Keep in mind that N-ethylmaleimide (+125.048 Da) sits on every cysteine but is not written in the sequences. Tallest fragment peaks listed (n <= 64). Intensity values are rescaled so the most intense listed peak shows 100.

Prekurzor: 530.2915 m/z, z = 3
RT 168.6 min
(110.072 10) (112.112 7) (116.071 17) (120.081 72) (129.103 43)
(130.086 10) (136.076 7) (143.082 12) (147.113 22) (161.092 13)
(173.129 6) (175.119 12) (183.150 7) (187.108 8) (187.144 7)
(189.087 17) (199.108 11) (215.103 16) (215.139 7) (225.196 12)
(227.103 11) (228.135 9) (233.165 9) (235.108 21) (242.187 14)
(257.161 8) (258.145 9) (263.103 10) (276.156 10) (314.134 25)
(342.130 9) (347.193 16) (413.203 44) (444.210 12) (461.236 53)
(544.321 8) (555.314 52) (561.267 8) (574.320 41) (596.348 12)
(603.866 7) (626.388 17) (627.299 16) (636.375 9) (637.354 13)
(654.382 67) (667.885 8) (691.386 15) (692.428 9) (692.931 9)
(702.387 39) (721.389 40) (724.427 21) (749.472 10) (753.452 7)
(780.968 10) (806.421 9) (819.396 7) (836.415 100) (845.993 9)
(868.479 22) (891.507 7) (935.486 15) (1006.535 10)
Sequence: KLPTDVVDFINAEK
Chance of being right: 0.99
PTMs: none; Backbone bonds with an ion: 10 of 13; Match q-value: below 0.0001; Precursor neutral mass: 1587.853 Da; Residues the ladder does not order: K1-L2, P3-D5
Peak labels: 120.081 immonium F, 129.103 y1-H2O, 130.086 y1-NH3, 147.113 y1, 187.108 internal DV-CO, 199.108 internal PT, 215.103 internal DV, 228.135 internal IN, 235.108 internal DF-CO, 242.187 b2, 258.145 y2-H2O, 263.103 internal DF, 276.156 y2, 314.134 internal PTD, 347.193 y3, 413.203 internal PTDV, 444.210 y4-NH3, 461.236 y4, 555.314 b5, 574.320 y5, 626.388 a6, 627.299 internal PTDVVD, 636.375 b6-H2O, 637.354 b6-NH3, 654.382 b6, 721.389 y6, 753.452 b7, 819.396 y7-NH3, 836.415 y7, 868.479 b8, 935.486 y8

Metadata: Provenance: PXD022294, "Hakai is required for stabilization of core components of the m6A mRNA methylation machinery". The sample analysed here came from Drosophila melanogaster. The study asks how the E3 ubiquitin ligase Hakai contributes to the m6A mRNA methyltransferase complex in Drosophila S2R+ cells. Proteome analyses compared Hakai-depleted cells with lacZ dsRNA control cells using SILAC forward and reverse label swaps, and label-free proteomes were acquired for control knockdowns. The sample: strain: S2R+; material: cells; genotype: control knockdown (lacZ dsRNA). Digested with trypsin. MS2 spectra: HCD, acquired on Q Exactive Plus.